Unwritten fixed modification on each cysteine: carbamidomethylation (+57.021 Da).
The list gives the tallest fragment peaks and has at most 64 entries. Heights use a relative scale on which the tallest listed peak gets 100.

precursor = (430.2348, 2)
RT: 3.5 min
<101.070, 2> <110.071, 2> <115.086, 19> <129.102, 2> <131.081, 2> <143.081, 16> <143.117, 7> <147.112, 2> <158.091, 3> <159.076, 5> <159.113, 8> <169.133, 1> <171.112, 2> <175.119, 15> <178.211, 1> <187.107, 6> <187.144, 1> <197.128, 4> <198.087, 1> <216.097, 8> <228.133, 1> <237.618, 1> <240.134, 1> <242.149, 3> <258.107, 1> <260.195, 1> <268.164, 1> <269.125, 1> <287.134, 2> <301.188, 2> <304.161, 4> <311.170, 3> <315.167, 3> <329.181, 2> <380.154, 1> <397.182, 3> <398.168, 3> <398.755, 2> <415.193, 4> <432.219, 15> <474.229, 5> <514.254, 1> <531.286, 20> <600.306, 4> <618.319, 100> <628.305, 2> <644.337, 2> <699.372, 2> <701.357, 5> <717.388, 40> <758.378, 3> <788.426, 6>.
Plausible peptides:
#1 AAVSVQER	secure
Modifications: none | Chemical formula: C35H62N12O13 | Precursor mass error: -1.0 ppm | Matched intensity: 82% | Bond coverage: 7 of 7 | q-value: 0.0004 | Neutral mass: 858.455 Da | Order not shown by the fragments: none
Explained peaks:
mz,ion
101.070,imm. Q
115.086,a2
143.081,b2
143.117,internal-AV-CO
158.091,y1-NH3
159.113,internal-VS-CO
171.112,internal-AV
175.119,y1
187.107,internal-VS
228.133,internal-VQ
242.149,b3
258.107,internal-QE
287.134,y2-NH3
301.188,a4
304.161,y2
311.170,b4-H2O
315.167,internal-SVQ
329.181,b4
415.193,y3-NH3
432.219,y3
531.286,y4
600.306,y5-H2O
618.319,y5
699.372,y6-H2O
717.388,y6
788.426,y7

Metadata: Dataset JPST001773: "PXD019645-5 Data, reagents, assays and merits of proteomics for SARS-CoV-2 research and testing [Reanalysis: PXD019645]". Digestion enzyme: trypsin. MS instrument: Orbitrap Fusion Lumos.